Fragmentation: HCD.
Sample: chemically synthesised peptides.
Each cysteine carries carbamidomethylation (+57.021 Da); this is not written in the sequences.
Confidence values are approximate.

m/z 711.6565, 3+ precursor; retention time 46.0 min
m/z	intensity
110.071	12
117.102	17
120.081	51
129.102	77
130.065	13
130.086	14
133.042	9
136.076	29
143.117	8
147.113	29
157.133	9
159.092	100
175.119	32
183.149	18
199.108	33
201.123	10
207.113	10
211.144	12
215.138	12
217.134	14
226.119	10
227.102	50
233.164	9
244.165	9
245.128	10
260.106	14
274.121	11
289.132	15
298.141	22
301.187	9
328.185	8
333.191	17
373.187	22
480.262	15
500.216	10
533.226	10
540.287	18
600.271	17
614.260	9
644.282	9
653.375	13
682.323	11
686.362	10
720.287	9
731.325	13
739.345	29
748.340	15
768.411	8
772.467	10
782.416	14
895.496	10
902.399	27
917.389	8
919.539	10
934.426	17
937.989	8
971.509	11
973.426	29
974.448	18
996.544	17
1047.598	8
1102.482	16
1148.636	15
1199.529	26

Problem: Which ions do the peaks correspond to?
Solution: 147.11 [y_1], 333.19 [y_2], 480.26 [y_3], 682.32 [y_5], 739.35 [y_6], 902.40 [y_7], 973.43 [y_8], 1102.48 [y_9], 1199.53 [y_10], 600.27 [y_10++], 289.13 [b_2], 748.34 [b_6], 934.43 [b_7], 129.10 [y_1-H2O], 130.09 [y_1-NH3], 644.28 [b_5-NH3], 731.33 [b_6-NH3], 917.39 [b_7-NH3], 199.11 [internal PE-CO], 217.13 [internal PF-CO], 227.10 [internal PE], 245.13 [internal PF], 274.12 [internal SW], 298.14 [internal PEA], 373.19 [internal PFQ], 500.22 [internal SWPE], 120.08 [imm(F)], 133.04 [imm(C(cam))], 136.08 [imm(Y)], 159.09 [imm(W)]

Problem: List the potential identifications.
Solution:
* KCPFQSWPEAYGSDFWK, 99%

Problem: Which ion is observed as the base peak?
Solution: The ion imm(W) accounts for m/z 159.092: the immonium ion of tryptophan.

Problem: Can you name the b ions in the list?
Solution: b2, b6 and b7.

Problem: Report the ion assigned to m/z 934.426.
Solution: The ion observed at m/z 934.426 is b_7. It represents the first 7 residues (KCPFQSW), charge 1+.